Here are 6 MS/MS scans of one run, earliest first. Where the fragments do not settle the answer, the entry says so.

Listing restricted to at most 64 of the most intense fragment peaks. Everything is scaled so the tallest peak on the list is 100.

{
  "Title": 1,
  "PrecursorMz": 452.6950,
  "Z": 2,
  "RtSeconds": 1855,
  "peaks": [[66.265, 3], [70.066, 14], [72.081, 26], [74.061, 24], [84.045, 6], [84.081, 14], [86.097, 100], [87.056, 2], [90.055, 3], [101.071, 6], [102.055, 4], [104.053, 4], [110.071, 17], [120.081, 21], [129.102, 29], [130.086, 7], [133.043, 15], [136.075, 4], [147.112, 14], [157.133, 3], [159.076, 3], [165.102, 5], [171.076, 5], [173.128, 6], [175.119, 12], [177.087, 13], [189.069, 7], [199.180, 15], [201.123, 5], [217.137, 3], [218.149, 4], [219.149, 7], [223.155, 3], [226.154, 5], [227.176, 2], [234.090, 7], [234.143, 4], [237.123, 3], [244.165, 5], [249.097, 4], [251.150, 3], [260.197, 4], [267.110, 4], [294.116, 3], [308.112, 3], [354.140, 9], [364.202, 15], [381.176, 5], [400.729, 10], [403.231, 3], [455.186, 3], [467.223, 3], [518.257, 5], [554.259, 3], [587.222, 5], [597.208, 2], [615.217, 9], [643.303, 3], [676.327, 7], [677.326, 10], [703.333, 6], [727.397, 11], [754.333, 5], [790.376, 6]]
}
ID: C[Carbamidomethyl]TTDHISA
P(correct): 45%
Assigned peaks: L/I immonium at 86.097, T immonium at 74.061, H immonium at 110.071, a1 at 133.043, y2 at 177.087, internal TDH at 354.140, b5 at 615.217, a2 at 234.090, a5 at 587.222, y2-H2O at 159.076, internal TDHI at 467.223, b5²⁺ at 308.112, internal TTDH at 455.186, y1 at 90.055, y6 at 643.303, b5-H2O at 597.208

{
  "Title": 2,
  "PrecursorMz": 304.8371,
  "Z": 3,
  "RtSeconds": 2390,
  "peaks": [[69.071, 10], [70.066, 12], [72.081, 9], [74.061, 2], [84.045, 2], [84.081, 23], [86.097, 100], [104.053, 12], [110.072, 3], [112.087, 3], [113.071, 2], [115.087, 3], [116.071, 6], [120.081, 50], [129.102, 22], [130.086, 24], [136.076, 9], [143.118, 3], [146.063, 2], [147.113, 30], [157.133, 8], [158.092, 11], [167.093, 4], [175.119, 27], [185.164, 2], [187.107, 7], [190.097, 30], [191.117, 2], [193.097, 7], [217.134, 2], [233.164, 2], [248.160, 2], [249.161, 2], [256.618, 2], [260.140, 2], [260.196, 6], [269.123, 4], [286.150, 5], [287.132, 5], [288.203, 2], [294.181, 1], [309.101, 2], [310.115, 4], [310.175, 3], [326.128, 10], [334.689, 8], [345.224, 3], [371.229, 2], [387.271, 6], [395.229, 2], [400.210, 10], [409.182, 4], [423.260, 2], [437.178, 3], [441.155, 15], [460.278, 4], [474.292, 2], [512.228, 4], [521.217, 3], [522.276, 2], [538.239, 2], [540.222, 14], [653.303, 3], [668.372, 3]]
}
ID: IMH[Carbamidomethyl]DVIK
P(correct): 90%
Matched intensity: 51%
Bond coverage: 5 of 6
Assigned peaks: L/I immonium at 86.097, y1 at 147.113, y1-NH3 at 130.086, K-NH3 immonium at 84.081, y1-H2O at 129.102, internal MH[Carbamidomethyl]D at 441.155, internal MH[Carbamidomethyl]DV at 540.222, M immonium at 104.053, y6²⁺ at 400.210, V immonium at 72.081, y5²⁺ at 334.689, y2 at 260.196, internal H[Carbamidomethyl]DV at 409.182, y5 at 668.372, H immonium at 110.072, b5 at 653.303, y1²⁺ at 74.061, y4 at 474.292, a2 at 217.134

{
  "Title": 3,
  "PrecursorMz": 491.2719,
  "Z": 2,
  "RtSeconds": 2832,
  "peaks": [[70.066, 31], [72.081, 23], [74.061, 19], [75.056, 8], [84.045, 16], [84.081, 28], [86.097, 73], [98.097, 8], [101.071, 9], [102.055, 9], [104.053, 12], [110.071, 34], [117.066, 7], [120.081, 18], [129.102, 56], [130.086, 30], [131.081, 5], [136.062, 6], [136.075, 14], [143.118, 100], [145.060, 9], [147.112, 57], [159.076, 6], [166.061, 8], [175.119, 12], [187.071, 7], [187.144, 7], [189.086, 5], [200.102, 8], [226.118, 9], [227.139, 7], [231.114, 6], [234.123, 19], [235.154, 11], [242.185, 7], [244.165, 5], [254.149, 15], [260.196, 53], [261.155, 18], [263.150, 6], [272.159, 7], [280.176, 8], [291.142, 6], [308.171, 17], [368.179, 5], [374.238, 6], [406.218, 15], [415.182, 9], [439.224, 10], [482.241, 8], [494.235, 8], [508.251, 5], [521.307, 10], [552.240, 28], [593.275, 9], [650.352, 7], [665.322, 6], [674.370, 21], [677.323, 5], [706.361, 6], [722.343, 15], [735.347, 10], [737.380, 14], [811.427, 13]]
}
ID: [Carbamidomethyl]-IHGEIDIK
P(correct): 85%
Matched intensity: 56%
Bond coverage: 5 of 7
Assigned peaks: a1 at 143.118, L/I immonium at 86.097, y1 at 147.112, y1-H2O at 129.102, y2 at 260.196, H immonium at 110.071, y1-NH3 at 130.086, K-NH3 immonium at 84.081, y6 at 674.370, b2 at 308.171, E-H2O immonium at 84.045, b6 at 722.343, y7²⁺ at 406.218, y7 at 811.427, internal GEID at 415.182, E immonium at 102.055, b4 at 494.235, a2 at 280.176, internal GE at 187.071, y2-H2O at 242.185, internal GE-CO at 159.076

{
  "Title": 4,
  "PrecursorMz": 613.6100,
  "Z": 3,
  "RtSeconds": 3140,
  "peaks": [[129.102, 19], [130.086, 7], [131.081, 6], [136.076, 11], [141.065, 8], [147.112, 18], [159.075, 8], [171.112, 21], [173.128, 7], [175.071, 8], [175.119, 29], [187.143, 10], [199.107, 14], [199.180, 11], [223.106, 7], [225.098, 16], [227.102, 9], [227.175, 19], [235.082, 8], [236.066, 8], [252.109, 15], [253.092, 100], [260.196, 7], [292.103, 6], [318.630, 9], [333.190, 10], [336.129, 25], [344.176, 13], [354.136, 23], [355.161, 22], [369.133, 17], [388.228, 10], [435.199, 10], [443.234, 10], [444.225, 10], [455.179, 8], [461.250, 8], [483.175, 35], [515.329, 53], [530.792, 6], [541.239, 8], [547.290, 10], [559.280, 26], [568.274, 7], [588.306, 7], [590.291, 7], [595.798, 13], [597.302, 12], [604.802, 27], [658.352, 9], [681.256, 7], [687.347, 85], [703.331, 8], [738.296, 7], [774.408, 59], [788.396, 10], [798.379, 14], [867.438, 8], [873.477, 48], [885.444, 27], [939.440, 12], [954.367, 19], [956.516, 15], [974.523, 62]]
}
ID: C[Carbamidomethyl]AHNPTGTDPTPEQWK
P(correct): 99%
Matched intensity: 29%
Bond coverage: 10 of 15
Cleavage: one end was not made by the enzyme
Assigned peaks: y5 at 687.347, b4 at 483.175, y7 at 885.444, internal PEQ at 355.161, y1-H2O at 129.102, b9 at 954.367, y1 at 147.112, b3 at 369.133, y5²⁺ at 344.176, y6 at 788.396, y2 at 333.190, y3-NH3 at 444.225, y7-H2O at 867.438, a4 at 455.179, internal PEQW at 541.239, y3 at 461.250, y1-NH3 at 130.086, y4 at 590.291, b7 at 738.296

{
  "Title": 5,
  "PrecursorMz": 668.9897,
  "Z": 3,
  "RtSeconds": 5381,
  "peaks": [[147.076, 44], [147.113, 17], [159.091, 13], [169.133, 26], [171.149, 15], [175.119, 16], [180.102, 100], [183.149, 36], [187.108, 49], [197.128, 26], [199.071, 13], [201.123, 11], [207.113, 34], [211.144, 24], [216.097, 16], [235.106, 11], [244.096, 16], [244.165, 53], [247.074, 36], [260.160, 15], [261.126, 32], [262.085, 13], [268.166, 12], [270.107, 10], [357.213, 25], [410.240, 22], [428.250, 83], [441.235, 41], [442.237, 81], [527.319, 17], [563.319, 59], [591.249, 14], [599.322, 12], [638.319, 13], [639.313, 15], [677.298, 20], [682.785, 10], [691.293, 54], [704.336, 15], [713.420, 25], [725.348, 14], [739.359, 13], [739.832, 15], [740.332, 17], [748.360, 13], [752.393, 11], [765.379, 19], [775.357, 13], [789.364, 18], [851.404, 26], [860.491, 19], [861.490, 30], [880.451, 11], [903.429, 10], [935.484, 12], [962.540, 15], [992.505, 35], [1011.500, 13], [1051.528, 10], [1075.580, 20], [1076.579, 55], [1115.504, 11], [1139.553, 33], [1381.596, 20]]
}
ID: WQNVH[Carbamidomethyl]FHC[Carbamidomethyl]SGAPVAPLQ
P(correct): 15%
Runners-up: WQNVHFH[Carbamidomethyl]C[Carbamidomethyl]SGAPVAPLQ (15%); [Carbamidomethyl]-WQNVHFHC[Carbamidomethyl]SGAPVAPLQ (10%)
Localization is not certain.
Assigned peaks for the first candidate: y4 at 428.250, b11²⁺ at 691.293, y1 at 147.076, b6-H2O at 851.404, y3 at 357.213, y4-H2O at 410.240, b11 at 1381.596, b13²⁺ at 789.364, y5 at 527.319, b12²⁺ M+1 at 740.332, internal SGA at 216.097, b5-H2O at 704.336, y2 at 260.160, b12²⁺ at 739.832, W immonium at 159.091, y13²⁺ at 739.359, internal APV at 268.166, b11-NH3²⁺ at 682.785

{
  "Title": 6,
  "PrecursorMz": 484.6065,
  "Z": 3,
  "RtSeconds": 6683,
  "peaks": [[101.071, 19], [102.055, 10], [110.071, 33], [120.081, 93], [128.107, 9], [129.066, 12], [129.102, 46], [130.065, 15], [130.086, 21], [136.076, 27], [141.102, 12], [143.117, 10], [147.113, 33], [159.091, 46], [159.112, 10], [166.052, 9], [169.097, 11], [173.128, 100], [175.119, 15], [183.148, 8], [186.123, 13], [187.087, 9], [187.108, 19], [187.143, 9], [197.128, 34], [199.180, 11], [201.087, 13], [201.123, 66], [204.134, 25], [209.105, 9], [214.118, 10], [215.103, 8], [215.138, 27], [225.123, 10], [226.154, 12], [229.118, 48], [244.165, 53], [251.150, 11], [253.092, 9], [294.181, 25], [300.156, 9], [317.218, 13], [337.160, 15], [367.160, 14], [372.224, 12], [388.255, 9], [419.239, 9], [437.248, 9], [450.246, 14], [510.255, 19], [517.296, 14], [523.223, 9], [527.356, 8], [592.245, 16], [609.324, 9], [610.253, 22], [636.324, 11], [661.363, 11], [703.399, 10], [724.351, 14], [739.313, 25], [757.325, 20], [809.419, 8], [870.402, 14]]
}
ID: unidentified

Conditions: Species of origin: Mus musculus. Conditions of this sample: genotype: wild type. The protease here was trypsin. Instrument: Q Exactive Plus (fragmentation by HCD).